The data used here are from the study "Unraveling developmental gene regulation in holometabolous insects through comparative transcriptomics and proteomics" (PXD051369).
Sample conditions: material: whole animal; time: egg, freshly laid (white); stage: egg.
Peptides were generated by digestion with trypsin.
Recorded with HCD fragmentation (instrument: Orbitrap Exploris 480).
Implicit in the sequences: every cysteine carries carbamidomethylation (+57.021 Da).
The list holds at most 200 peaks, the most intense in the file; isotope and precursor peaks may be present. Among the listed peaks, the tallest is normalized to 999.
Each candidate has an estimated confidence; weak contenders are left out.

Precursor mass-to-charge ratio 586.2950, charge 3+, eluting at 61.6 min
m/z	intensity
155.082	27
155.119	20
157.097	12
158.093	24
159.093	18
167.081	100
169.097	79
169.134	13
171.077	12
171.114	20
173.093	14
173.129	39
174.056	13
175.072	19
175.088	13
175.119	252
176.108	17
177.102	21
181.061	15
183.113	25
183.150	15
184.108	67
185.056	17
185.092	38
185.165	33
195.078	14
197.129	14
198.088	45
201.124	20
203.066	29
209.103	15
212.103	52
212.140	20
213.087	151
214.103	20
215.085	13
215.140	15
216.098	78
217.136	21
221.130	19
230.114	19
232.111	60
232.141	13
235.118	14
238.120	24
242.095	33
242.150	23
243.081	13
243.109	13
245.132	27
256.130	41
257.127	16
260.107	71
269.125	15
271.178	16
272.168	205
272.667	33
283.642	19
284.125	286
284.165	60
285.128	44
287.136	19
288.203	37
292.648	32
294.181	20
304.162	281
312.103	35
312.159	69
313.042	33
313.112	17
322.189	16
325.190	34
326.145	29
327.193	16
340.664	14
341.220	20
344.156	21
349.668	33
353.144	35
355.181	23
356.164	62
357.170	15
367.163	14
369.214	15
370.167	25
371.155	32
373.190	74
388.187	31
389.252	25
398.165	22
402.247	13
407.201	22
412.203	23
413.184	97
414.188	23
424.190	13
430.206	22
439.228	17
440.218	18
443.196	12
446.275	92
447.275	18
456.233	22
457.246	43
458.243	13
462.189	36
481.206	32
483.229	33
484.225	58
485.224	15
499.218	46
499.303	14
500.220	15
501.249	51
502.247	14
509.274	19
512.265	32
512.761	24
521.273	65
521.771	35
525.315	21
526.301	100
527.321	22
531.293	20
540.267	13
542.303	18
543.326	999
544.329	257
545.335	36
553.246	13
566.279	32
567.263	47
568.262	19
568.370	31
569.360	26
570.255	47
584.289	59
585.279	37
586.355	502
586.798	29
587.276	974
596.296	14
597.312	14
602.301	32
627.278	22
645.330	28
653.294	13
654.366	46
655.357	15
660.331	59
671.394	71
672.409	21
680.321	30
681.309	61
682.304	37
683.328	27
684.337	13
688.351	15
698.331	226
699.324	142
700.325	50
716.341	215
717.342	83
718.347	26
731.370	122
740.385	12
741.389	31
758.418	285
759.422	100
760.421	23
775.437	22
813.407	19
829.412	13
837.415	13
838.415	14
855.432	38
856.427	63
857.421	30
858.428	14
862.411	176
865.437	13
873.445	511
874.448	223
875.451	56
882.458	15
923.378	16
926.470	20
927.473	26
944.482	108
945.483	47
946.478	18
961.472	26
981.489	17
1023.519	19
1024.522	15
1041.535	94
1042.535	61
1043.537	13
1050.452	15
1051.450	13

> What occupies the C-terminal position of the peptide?
Arginine, R.

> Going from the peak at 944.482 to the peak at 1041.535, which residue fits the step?
It works out to 97.053, which fits proline (P) (residue mass 97.053).

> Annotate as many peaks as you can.
155.082 is int. PG, 158.093 is y1-NH3, 169.097 is int. PA, 171.114 is int. LG, 173.093 is int. AT, 175.072 is int. DS-CO, 175.119 is y1, 184.108 is int. NP-CO, 185.056 is int. DS-H2O, 197.129 is int. TI-H2O, 198.088 is int. TN-H2O, 203.066 is int. DS, 212.103 is int. NP, 215.140 is int. TI, 216.098 is int. TN, 217.136 is int. ML-CO, 230.114 is int. GAT, 232.111 is a2, 238.120 is int. PGT-H2O, 242.095 is b2-H2O, 242.150 is int. LGA, 243.081 is b2-NH3, 245.132 is int. ML, 256.130 is int. PGT, 260.107 is b2, 269.125 is int. ATN-H2O, 271.178 is y2-NH3, 272.168 is y5++, 272.667 is y5++ iso1, 284.125 is int. PAD, 285.128 is int. PAD iso1, 287.136 is int. ATN, 288.203 is y2, 327.193 is y6-H2O++, 344.156 is int. GATN, 355.181 is b3-H2O, 356.164 is b3-NH3, 357.170 is b3-NH3 iso1, 369.214 is int. PGTI, 371.155 is int. PADS, 373.190 is b3, 389.252 is y3, 398.165 is int. NPAD, 412.203 is b4-H2O, 413.184 is b4-NH3, 414.188 is b4-NH3 iso1, 446.275 is y4, 447.275 is y4 iso1, 484.225 is b5-NH3, 485.224 is b5-NH3 iso1, 499.218 is int. PADSQ, 500.220 is int. PADSQ iso1, 501.249 is b5, 512.265 is y10-H2O++, 512.761 is y10-H2O++ iso1, 521.273 is y10++, 521.771 is y10++ iso1, 525.315 is y5-H2O, 526.301 is y5-NH3, 543.326 is y5, 544.329 is y5 iso1, 545.335 is y5 iso2, 584.289 is b6-H2O, 602.301 is b6, 688.351 is a7, 698.331 is b7-H2O, 716.341 is b7, 717.342 is b7 iso1, 718.347 is b7 iso2, 740.385 is y15-H2O++, 741.389 is y7-NH3, 758.418 is y7, 759.422 is y7 iso1, 760.421 is y7 iso2, 855.432 is y8-H2O, 873.445 is y8, 874.448 is y8 iso1, 875.451 is y8 iso2, 926.470 is y9-H2O, 944.482 is y9, 945.483 is y9 iso1, 946.478 is y9 iso2, 1023.519 is y10-H2O, 1024.522 is y10-H2O iso1, 1041.535 is y10, 1042.535 is y10 iso1, 1043.537 is y10 iso2

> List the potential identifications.
QMLGATNPADSQPGTIR
Confidence: 0.99

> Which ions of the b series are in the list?
b2, b3, b5, b6 and b7.

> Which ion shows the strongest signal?
The ion observed at m/z 543.326 is y5. It represents the last 5 residues (PGTIR), charge 1+.

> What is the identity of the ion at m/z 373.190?
Ion: b3. m/z: 373.190. Corresponds to the first 3 residues (QML), charge 1+.